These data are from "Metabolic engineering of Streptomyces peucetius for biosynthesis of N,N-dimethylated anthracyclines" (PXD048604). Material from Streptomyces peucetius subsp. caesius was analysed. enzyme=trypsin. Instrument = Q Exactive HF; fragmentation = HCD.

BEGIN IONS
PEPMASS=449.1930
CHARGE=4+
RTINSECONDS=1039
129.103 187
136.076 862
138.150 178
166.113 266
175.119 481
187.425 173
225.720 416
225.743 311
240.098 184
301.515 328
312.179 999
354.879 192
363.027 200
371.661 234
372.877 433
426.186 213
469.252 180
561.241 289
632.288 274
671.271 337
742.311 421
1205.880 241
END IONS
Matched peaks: 175.119 = y1 +R, 312.179 = y2 +H, 671.271 = y5 +DED, 742.311 = y6 +A, 371.661 = y6++, 561.241 = b4, 632.288 = b5 +A, 136.076 = Y immonium
Call: M(ox)RQEAEQYADEDHR
Estimated probability: 90%
Runners-up: none
Mods: oxidation on M1
Chemical formula: C71H108N24O29S
Calculated monoisotopic mass: 1792.7435 Da
Backbone bonds with an ion: 6 of 13
Source protein: Chaperone protein DnaK (dnaK, A0ABY6IB50)
Species: Streptomyces peucetius
Precursor neutral mass: 1792.743 Da
Order not shown by the fragments: M1-E4, E6-Y8, D10-D12